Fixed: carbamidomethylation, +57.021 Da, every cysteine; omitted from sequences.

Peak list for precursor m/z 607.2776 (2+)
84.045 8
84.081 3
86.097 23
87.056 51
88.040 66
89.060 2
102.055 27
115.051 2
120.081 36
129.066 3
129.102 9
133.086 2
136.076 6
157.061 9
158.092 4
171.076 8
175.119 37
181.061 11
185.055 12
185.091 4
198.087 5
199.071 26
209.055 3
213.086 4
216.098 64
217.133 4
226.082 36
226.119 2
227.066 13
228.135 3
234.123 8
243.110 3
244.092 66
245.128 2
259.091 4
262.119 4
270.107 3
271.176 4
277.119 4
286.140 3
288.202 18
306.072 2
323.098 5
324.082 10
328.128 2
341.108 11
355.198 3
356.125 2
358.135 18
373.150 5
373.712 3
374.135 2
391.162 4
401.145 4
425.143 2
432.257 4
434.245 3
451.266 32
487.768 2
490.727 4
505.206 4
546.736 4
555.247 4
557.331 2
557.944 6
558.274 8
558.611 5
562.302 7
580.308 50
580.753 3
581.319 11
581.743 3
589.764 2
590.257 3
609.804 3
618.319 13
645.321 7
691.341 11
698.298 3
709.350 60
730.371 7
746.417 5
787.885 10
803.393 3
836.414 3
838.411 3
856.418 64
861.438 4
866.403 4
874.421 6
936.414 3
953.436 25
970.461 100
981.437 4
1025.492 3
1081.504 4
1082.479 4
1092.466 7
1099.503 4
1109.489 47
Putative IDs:
- NENFEEYLR - 0.99
Modified residues: none | Calculated monoisotopic mass: 1212.5411 Da | Mass error: -0.4 ppm | Explained intensity: 65% | Source protein: Retinol-binding protein 1 (RBP1, P09455) | Taxon: Homo sapiens | Stretches of unproven order: none
Identified fragments: 84.045 -> imm E-H2O | 86.097 -> imm L/I | 87.056 -> a1 | 102.055 -> imm E | 120.081 -> imm F | 136.076 -> imm Y | 158.092 -> y1-NH3 | 175.119 -> y1 | 216.098 -> a2 | 226.082 -> b2-H2O | 227.066 -> b2-NH3 | 234.123 -> internal NF-CO | 244.092 -> b2 | 259.091 -> internal EE | 262.119 -> internal NF | 271.176 -> y2-NH3 | 277.119 -> internal FE | 288.202 -> y2 | 341.108 -> b3-NH3 | 358.135 -> b3 | 373.150 -> internal ENF-H2O | 391.162 -> internal ENF | 451.266 -> y3 | 505.206 -> b4 | 562.302 -> y4-H2O | 580.308 -> y4 | 691.341 -> y5-H2O | 709.350 -> y5 | 838.411 -> y6-H2O | 856.418 -> y6 | 953.436 -> y7-NH3 | 970.461 -> y7 | 1082.479 -> y8-NH3 | 1099.503 -> y8
Probably mixed in: FPDGLAEDIDKGEVSAR (3+), giving 245.128 -> b2 | 432.257 -> y4 | 618.319 -> y6 | 746.417 -> y7 | 861.438 -> y8

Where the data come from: Sample origin: Homo sapiens. The sample: run type: fraction series; strain: Hep3B; material: cells; health: hepatocellular carcinoma; method: Q Exactive, data-dependent LC-MS/MS; fraction: fraction 21. Ions fragmented via HCD.